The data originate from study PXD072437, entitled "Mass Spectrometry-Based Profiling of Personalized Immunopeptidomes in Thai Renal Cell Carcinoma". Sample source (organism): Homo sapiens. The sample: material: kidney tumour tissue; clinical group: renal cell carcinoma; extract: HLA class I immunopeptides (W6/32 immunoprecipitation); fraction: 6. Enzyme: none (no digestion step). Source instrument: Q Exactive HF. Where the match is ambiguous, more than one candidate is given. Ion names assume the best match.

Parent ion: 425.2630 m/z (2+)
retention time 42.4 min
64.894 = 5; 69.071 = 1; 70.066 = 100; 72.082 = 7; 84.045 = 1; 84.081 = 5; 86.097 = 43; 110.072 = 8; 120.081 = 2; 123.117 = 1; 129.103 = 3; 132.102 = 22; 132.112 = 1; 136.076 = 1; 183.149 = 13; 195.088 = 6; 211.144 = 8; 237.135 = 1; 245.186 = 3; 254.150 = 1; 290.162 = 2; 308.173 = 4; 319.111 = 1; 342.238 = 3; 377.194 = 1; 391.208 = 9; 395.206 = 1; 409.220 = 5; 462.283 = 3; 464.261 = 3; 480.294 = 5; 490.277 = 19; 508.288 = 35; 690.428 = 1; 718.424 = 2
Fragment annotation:
132.102 → y1 +I
245.186 → y2 +L
342.238 → y3 +P
195.088 → b2 +HG
308.173 → b3 +L
409.220 → b4 +T
508.288 → b5 +V
718.424 → b7 +PL
290.162 → b3-H2O
391.208 → b4-H2O
490.277 → b5-H2O
480.294 → a5
690.428 → a7
183.149 → int. PL-CO
211.144 → int. PL
70.066 → immonium P
72.082 → immonium V
86.097 → immonium L/I
110.072 → immonium H
Proposed sequence: HGLTVPLI
Confidence in the match: almost certain, 99%
Calculated monoisotopic mass: 848.5120 Da
Precursor error: -0.6 ppm
Cleavages seen: 6 of 7
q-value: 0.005
Protein match: V-type proton ATPase subunit e 1 (ATP6V0E1, O15342)
Observed mass: 848.511 Da
Residues the ladder does not order: H1-G2